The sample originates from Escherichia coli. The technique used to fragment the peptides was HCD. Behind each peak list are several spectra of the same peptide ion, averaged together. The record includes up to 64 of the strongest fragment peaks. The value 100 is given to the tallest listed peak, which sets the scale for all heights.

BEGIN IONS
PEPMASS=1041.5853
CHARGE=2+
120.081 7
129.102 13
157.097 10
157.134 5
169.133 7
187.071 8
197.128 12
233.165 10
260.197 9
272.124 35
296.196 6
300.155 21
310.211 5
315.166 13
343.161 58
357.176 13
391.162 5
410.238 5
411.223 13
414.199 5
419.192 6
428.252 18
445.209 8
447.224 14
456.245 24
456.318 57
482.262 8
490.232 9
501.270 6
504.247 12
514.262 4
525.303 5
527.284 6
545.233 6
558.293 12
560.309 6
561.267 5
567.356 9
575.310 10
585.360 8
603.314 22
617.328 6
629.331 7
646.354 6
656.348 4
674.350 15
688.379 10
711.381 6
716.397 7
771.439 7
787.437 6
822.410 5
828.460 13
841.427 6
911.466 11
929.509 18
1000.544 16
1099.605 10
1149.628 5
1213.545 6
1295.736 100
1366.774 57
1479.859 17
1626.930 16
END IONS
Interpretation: GVDAIFIAPVVATGWEPVLK
Chance of being right: 0.99
Modifications: none; Intensity explained: 72%
Annotation:
m/z 1295.736: y12
m/z 343.161: b4
m/z 456.318: y4
m/z 1366.774: y13
m/z 272.124: b3
m/z 456.245: b5
m/z 603.314: b6
m/z 300.155: int(DAI)
m/z 929.509: y8
m/z 428.252: a5
m/z 1479.859: y14
m/z 1626.930: y15
m/z 1000.544: y9
m/z 447.224: int(DAIF)
m/z 315.166: a4
m/z 828.460: y7
m/z 129.102: a2
m/z 197.128: int(PV)
m/z 1099.605: y10
m/z 575.310: a6
m/z 157.097: b2
m/z 260.197: y2
m/z 585.360: y5
m/z 187.071: int(DA)
m/z 771.439: y6
m/z 716.397: b7
m/z 120.081: imm. F
m/z 169.133: int(PV-CO)
m/z 296.196: int(PVV)
m/z 787.437: b8
m/z 310.211: int(PVL)
m/z 525.303: int(PVVATG)